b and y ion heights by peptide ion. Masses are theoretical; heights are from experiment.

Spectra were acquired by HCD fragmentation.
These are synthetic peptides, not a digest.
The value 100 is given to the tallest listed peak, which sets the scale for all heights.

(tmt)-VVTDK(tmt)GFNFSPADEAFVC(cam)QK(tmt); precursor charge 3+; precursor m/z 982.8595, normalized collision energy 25
[644.382,1%] b(4)
[664.365,1%] y(3)
[733.924,1%] b(9)^2
[777.440,3%] b(10)^2
[918.998,2%] b(13)^2
[983.520,100%] b(14)^2
[1019.038,1%] b(15)^2
[1092.573,1%] b(16)^2
[1110.582,1%] y(7)
[1142.107,1%] b(17)^2
[1152.098,1%] y(16)^2
[1393.698,1%] y(10)

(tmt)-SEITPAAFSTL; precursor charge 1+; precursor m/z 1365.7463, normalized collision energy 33
[317.202,13%] b(1)
[446.245,66%] b(2)
[559.329,68%] b(3)
[660.377,100%] b(4)
[706.377,10%] y(7)
[757.429,4%] b(5)
[828.466,28%] b(6)
[899.504,28%] b(7)
[1046.572,8%] b(8)
[1133.604,4%] b(9)

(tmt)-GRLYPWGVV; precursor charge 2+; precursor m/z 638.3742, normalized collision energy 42
[118.086,14%] y(1)
[217.155,18%] y(2)
[287.192,7%] b(1)
[360.224,36%] b(4)^2
[408.750,67%] b(5)^2
[443.293,27%] b(2)
[460.255,5%] y(4)
[501.790,32%] b(6)^2
[530.300,100%] b(7)^2
[556.377,7%] b(3)
[557.308,21%] y(5)
[579.835,10%] b(8)^2
[719.440,21%] b(4)
[816.493,10%] b(5)
[1002.572,10%] b(6)
[1059.594,34%] b(7)

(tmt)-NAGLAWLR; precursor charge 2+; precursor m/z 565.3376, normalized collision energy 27
[175.119,100%] y(1)
[288.203,5%] y(2)
[344.213,26%] b(1)
[415.250,16%] b(2)
[472.272,5%] b(3)
[474.282,6%] y(3)
[545.319,7%] y(4)
[585.356,23%] b(4)
[656.393,67%] b(5)
[715.425,15%] y(6)
[786.462,15%] y(7)
[842.472,57%] b(6)
[955.556,38%] b(7)

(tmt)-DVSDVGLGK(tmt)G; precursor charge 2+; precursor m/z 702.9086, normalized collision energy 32
[345.197,41%] b(1)
[433.297,8%] y(2)
[444.266,20%] b(2)
[490.319,31%] y(3)
[531.298,11%] b(3)
[603.403,9%] y(4)
[646.325,100%] b(4)
[660.424,48%] y(5)
[665.393,27%] b(9)^2
[745.393,29%] b(5)
[759.493,65%] y(6)
[802.414,23%] b(6)
[874.520,13%] y(7)
[915.498,20%] b(7)
[961.552,33%] y(8)
[972.520,8%] b(8)
[1060.620,24%] y(9)

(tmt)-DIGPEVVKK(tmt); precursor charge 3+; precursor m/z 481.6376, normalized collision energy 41
[252.689,13%] y(2)^2
[302.223,4%] y(3)^2
[345.197,28%] b(1)
[351.757,2%] y(4)^2
[376.276,97%] y(1)
[458.281,25%] b(2)
[464.805,1%] y(6)^2
[493.316,2%] y(7)^2
[504.371,77%] y(2)
[515.303,100%] b(3)
[603.439,30%] y(3)
[612.355,4%] b(4)
[702.508,5%] y(4)
[741.398,80%] b(5)
[831.550,3%] y(5)
[840.466,16%] b(6)
[928.603,1%] y(6)
[939.535,1%] b(7)

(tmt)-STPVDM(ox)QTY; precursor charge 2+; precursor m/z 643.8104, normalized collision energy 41
[182.081,14%] y(1)
[283.129,7%] y(2)
[317.202,15%] b(1)
[418.250,68%] b(2)
[515.303,3%] b(3)
[614.371,40%] b(4)
[729.398,100%] b(5)
[876.433,5%] b(6)

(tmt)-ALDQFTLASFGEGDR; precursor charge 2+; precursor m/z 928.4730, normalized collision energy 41
[175.119,77%] y(1)
[290.146,3%] y(2)
[301.207,73%] b(1)
[347.167,37%] y(3)
[414.291,26%] b(2)
[529.318,100%] b(3)
[533.231,12%] y(5)
[657.377,42%] b(4)
[680.300,9%] y(6)
[767.332,10%] y(7)
[804.445,22%] b(5)
[838.369,12%] y(8)
[905.493,21%] b(6)
[951.453,9%] y(9)
[1018.577,7%] b(7)
[1052.501,11%] y(10)
[1089.614,6%] b(8)
[1176.646,2%] b(9)
[1199.569,8%] y(11)
[1327.628,20%] y(12)
[1442.655,6%] y(13)
[1555.739,3%] y(14)
[1681.827,2%] b(14)

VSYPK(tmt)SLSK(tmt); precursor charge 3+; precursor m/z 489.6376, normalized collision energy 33
[187.108,5%] b(2)
[376.276,11%] y(1)
[463.308,45%] y(2)
[510.845,10%] y(5)^2
[559.371,100%] y(6)^2
[576.392,5%] y(3)
[640.903,14%] y(7)^2
[663.424,9%] y(4)
[684.419,14%] y(8)^2

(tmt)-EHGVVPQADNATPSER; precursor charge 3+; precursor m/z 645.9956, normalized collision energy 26
[175.119,2%] y(1)
[277.150,5%] b(3)^2
[326.684,27%] b(4)^2
[359.213,1%] b(1)
[376.219,29%] b(5)^2
[424.745,2%] b(6)^2
[488.246,16%] y(4)
[488.774,11%] b(7)^2
[496.272,2%] b(2)
[524.293,6%] b(8)^2
[544.752,1%] y(10)^2
[553.293,5%] b(3)
[581.806,6%] b(9)^2
[589.294,12%] y(5)
[593.278,100%] y(11)^2
[638.828,5%] b(10)^2
[642.813,8%] y(12)^2
[652.362,26%] b(4)
[660.331,8%] y(6)
[674.346,8%] b(11)^2
[724.870,3%] b(12)^2
[751.430,79%] b(5)
[774.374,9%] y(7)
[889.401,13%] y(8)
[960.438,17%] y(9)
[976.541,1%] b(7)
[1088.497,4%] y(10)
[1185.549,23%] y(11)

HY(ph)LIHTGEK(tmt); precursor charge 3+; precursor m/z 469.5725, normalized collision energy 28
[332.197,18%] y(4)^2
[372.665,92%] b(5)^2
[376.276,36%] y(1)
[381.096,16%] b(2)
[400.727,26%] y(5)^2
[423.189,56%] b(6)^2
[451.700,10%] b(7)^2
[494.180,14%] b(3)
[505.318,40%] y(2)
[513.811,12%] y(7)^2
[516.221,15%] b(8)^2
[562.340,100%] y(3)
[607.264,46%] b(4)
[635.326,53%] y(8)^2
[663.387,82%] y(4)
[744.323,15%] b(5)